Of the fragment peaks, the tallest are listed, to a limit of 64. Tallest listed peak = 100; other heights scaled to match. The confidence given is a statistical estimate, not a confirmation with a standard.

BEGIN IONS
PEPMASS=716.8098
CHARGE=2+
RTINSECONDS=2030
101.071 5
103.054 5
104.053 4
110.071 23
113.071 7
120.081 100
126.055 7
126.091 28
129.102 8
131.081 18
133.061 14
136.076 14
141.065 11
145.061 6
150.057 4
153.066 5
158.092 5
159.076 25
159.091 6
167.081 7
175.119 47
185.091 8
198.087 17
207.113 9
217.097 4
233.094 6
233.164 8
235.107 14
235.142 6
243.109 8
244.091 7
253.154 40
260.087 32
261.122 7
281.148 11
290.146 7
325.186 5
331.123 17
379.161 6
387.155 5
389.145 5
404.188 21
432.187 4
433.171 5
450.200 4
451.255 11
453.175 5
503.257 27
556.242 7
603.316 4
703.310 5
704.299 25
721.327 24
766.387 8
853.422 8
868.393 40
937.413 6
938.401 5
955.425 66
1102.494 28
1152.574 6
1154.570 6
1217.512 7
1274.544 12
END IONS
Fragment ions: 120.081 -> imm F; 131.081 -> a2; 141.065 -> b2-H2O; 145.061 -> internal SG; 158.092 -> y1-NH3; 159.076 -> b2; 159.091 -> imm W; 175.119 -> y1; 198.087 -> b3-H2O; 207.113 -> internal FS-CO; 217.097 -> internal FS-H2O; 235.107 -> internal FS; 260.087 -> internal SGD; 290.146 -> y2; 331.123 -> b4; 404.188 -> y3; 432.187 -> internal W[Dioxidation]VN; 453.175 -> internal SFW[Dioxidation]; 503.257 -> y4; 703.310 -> y5-H2O; 704.299 -> y5-NH3; 721.327 -> y5; 868.393 -> y6; 937.413 -> y7-H2O; 938.401 -> y7-NH3; 955.425 -> y7; 1102.494 -> y8; 1217.512 -> y9; 1274.544 -> y10
Call: ASGDFSFW[Dioxidation]VNDR (90%)
PTMs: dioxidation on W8 | Molecular formula: C63H85N17O22 | Matched intensity: 66% | Bond coverage: 10 of 11 | Protein match: Larval serum protein 2 (Lsp2, Q24388) | Precursor neutral mass: 1431.605 Da | Order not shown by the fragments: A1-S2

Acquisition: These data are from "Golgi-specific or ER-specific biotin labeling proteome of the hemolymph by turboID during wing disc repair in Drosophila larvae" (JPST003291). The sample is from Drosophila melanogaster. The sample: material: larval hemolymph; genotype: fat body Mgat2-V5-TurboID (Golgi-targeted); treatment: wing disc ablation. Protease used: trypsin. MS2 spectra: HCD, acquired on Q Exactive.